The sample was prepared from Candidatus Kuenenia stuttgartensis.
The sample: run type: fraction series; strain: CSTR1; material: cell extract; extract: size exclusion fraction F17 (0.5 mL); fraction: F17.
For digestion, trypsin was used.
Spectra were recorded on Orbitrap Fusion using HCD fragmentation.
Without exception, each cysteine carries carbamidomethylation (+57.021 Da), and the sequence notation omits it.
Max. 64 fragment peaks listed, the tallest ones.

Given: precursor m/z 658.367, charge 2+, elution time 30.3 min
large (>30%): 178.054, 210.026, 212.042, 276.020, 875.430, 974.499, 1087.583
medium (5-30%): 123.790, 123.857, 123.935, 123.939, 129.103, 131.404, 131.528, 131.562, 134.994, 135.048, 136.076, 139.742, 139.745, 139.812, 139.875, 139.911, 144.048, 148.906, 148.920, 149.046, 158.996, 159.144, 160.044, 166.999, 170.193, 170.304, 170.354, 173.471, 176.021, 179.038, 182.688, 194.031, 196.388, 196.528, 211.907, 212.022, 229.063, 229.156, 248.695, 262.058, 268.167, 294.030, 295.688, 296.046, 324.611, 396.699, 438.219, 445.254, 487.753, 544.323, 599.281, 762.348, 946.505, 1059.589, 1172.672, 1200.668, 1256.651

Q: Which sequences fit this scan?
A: ETRPDYLVILP, near certain

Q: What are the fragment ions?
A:
ion	m/z
b(8)+	974.499
b(9)+	1087.583
b(7)+	875.430
b(10)+	1200.668
y(2)+	229.156
a(9)+	1059.589
b(8)++	487.753
a(10)+	1172.672
b(7)++	438.219
b(6)+	762.348
a(8)+	946.505
imm(Y)	136.076
b(5)+	599.281